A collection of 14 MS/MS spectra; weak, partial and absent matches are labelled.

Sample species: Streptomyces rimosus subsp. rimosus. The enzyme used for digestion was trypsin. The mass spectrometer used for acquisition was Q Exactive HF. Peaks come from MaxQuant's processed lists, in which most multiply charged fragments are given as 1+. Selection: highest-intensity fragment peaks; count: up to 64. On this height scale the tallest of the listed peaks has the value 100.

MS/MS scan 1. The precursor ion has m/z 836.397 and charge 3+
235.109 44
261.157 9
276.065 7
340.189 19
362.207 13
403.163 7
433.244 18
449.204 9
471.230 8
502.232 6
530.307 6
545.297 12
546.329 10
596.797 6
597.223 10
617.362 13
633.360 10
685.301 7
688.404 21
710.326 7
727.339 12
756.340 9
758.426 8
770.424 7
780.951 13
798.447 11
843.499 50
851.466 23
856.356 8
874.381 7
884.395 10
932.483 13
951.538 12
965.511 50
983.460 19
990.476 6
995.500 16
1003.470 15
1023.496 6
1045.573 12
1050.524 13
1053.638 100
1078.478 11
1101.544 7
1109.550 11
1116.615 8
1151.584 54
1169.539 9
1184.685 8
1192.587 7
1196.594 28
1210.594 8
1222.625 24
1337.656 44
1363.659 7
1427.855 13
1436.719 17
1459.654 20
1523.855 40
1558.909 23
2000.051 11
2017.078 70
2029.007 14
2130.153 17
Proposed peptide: no reliable match

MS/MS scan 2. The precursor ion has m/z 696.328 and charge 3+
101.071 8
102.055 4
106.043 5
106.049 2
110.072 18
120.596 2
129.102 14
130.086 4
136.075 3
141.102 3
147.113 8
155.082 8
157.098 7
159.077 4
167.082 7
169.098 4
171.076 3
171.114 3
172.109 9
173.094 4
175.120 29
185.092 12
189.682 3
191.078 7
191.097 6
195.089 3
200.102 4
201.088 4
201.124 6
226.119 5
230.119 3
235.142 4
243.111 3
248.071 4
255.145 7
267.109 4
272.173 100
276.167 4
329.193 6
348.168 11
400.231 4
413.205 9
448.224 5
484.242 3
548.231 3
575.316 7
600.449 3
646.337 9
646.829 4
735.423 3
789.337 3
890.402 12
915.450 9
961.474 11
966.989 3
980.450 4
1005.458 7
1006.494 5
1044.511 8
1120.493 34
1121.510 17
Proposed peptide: none found

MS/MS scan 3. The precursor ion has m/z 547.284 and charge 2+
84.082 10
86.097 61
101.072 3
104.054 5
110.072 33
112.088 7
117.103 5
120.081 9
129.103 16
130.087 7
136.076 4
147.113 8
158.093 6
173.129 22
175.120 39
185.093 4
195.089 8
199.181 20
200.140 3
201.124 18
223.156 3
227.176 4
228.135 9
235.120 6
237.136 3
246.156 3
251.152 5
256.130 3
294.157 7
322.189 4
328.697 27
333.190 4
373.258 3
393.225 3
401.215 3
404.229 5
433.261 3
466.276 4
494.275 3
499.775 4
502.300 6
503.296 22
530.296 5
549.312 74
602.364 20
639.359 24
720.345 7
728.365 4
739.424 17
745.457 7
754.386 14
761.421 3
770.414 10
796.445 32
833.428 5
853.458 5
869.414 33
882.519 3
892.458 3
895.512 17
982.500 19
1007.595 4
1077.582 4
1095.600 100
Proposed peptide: not identified

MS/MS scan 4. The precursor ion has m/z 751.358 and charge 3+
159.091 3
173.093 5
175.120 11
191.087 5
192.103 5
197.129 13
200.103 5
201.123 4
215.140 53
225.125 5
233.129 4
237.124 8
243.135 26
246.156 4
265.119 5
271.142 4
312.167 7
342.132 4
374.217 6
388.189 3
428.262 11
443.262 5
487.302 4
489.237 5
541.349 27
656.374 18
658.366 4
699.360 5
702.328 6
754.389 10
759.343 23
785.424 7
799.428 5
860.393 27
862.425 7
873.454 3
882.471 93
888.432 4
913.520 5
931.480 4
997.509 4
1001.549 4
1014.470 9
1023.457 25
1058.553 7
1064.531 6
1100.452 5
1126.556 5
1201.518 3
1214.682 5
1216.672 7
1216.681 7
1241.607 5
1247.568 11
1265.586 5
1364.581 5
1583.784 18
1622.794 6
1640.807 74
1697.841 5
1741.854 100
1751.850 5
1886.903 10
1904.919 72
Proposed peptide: not identified

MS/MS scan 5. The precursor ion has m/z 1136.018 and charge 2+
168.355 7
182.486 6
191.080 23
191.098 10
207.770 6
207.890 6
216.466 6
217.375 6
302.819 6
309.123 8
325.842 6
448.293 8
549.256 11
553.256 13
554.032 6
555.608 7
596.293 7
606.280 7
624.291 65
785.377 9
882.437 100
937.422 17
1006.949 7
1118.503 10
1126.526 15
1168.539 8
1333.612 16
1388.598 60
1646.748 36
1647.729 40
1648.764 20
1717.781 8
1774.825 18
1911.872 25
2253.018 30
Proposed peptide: WATHGAPTDENAHPHVDTEGK at M+1
Conf.: 0.90
Mods: none
Monoisotopic mass: 2269.0148 Da
Intensity explained: 65%
Fragment assignments:
882.437	y8
624.291	b6
1388.598	b13
1646.748	y15
1911.872	y18
1774.825	y17
937.422	b9
1333.612	y12
1126.526	precursor-H2O(2+)
553.256	b5
549.256	y5
785.377	y7
1717.781	y16
596.293	a6
1006.949	y19(2+)
606.280	b6-H2O

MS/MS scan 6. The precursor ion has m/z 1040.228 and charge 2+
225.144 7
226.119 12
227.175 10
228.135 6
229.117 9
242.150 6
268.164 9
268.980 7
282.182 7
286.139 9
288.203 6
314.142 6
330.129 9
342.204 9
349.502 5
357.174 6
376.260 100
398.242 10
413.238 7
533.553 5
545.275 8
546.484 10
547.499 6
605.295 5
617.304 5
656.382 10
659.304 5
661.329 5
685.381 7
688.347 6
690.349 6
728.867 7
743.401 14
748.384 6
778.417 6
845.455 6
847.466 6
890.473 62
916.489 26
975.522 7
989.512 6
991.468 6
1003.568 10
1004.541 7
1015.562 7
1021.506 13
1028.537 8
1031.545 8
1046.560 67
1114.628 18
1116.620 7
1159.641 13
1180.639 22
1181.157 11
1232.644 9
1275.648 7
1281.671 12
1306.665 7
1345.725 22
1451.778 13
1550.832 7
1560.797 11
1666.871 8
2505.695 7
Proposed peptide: no peptide assigned

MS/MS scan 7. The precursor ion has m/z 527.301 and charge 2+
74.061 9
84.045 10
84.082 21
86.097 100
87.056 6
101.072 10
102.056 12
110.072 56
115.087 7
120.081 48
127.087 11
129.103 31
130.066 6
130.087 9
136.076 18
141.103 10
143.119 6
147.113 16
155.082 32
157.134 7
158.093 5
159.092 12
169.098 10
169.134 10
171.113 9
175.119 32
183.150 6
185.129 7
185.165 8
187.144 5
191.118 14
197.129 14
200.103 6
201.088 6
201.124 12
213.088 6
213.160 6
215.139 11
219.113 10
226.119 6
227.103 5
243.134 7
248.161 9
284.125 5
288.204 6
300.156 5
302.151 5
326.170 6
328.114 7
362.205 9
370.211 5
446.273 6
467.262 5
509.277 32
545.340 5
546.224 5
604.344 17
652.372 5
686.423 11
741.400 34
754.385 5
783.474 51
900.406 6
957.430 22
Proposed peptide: no peptide assigned

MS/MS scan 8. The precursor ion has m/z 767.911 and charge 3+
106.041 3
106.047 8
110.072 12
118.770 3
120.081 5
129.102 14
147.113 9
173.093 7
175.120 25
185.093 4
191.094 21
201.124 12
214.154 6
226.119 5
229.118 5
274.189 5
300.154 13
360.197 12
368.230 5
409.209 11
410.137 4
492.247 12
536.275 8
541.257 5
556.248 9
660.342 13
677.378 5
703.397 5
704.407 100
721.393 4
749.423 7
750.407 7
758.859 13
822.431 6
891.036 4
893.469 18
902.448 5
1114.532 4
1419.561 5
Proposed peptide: unassigned

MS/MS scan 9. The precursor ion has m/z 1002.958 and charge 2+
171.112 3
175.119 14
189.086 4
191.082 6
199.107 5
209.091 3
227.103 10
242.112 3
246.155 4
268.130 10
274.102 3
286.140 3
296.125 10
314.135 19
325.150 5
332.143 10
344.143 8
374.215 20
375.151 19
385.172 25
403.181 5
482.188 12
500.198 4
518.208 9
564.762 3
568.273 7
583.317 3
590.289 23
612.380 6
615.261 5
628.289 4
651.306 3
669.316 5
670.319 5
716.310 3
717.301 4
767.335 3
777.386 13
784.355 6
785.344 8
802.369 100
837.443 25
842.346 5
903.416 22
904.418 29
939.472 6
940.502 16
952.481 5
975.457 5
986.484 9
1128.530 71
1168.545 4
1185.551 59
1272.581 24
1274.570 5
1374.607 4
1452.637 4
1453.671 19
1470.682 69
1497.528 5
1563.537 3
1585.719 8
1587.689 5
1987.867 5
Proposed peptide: unidentified

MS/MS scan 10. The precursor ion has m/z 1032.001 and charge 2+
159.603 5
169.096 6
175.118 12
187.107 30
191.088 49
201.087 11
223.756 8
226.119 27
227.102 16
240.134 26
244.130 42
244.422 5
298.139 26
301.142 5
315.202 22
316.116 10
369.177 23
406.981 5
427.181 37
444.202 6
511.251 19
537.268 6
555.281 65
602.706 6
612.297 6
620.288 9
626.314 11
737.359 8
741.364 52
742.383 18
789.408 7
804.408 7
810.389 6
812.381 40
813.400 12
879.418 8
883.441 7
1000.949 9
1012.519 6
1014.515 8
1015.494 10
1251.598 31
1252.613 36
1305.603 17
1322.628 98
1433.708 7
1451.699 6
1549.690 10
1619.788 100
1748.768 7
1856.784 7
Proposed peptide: no confident match

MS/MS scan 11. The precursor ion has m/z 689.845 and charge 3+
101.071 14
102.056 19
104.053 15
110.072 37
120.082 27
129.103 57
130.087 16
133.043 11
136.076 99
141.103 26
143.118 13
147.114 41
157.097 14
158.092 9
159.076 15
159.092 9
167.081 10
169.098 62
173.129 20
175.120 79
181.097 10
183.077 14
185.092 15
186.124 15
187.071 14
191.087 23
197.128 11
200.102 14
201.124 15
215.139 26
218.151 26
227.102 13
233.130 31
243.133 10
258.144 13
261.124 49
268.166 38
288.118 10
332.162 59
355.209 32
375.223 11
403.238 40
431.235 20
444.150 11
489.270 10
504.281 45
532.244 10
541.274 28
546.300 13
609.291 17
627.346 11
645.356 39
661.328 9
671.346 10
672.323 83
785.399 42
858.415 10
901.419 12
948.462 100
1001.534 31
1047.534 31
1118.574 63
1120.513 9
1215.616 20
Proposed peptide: unidentified

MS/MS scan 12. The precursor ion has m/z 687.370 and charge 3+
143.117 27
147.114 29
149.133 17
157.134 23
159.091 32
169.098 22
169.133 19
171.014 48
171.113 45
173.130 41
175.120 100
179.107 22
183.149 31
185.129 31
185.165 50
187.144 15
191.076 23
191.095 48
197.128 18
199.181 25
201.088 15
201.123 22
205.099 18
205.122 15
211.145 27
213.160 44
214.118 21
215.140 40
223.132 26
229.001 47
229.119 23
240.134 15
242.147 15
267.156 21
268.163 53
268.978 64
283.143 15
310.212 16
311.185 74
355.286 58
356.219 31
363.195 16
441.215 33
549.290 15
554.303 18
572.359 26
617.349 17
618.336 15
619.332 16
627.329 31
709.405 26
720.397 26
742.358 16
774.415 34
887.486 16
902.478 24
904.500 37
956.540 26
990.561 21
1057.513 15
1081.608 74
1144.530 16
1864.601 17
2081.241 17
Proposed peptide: unassigned

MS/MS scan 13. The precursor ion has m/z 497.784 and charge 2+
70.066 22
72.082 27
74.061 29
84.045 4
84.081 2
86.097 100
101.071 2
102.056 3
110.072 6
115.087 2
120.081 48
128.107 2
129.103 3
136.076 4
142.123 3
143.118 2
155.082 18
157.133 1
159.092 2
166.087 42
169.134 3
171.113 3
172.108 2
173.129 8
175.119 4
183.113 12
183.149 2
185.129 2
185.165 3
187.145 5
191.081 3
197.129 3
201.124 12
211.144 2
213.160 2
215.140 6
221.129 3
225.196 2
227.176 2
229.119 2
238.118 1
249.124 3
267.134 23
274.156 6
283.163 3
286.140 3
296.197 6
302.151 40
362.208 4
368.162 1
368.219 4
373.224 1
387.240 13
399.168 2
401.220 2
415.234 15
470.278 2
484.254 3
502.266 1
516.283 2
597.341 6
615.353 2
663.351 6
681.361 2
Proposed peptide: unknown

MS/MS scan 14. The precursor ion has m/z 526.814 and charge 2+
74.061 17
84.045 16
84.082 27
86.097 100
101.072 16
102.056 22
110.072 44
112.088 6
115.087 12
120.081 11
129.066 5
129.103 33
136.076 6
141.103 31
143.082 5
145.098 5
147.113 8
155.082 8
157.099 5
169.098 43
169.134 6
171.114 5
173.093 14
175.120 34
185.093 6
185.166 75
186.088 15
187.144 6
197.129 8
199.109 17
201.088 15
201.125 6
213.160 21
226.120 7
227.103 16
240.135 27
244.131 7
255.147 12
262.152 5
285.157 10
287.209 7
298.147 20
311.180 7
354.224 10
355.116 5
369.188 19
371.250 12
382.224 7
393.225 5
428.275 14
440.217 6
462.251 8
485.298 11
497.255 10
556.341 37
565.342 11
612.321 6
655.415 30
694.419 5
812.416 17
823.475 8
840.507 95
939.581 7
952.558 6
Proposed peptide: no peptide assigned